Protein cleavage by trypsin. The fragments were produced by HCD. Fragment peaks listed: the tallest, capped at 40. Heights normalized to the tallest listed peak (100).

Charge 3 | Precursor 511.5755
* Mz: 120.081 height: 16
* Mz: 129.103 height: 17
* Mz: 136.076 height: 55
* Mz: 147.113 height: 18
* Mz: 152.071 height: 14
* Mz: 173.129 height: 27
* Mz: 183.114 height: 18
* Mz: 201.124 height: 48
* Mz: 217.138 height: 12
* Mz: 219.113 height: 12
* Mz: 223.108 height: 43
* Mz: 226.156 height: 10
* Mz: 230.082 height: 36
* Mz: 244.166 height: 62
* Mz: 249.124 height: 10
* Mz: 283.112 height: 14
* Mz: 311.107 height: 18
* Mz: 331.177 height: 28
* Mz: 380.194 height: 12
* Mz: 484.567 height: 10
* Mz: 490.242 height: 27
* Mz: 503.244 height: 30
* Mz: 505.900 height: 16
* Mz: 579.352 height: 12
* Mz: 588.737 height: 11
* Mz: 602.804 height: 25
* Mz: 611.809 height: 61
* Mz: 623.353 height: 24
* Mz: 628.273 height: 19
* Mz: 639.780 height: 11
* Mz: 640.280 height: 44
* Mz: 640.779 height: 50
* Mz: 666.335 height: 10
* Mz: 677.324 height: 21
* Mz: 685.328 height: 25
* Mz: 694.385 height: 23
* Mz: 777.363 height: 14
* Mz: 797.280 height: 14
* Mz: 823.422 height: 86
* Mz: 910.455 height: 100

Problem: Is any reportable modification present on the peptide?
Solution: Reportable modification: yes; oxidation on M2.

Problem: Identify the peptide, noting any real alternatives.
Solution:
* YM(ox)EENNLEHIPK 99%

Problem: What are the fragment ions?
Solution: 129.103: y1-H2O | 136.076: imm(Y) | 147.113: y1 | 226.156: y2-H2O | 244.166: y2 | 283.112: a2 | 311.107: b2 | 380.194: int. LEH | 490.242: p-CH4SO+++ | 505.900: p-NH3+++ | 588.737: b9++ | 602.804: y10-H2O++ | 611.809: y10++ | 623.353: y5 | 685.328: y11++ | 797.280: b6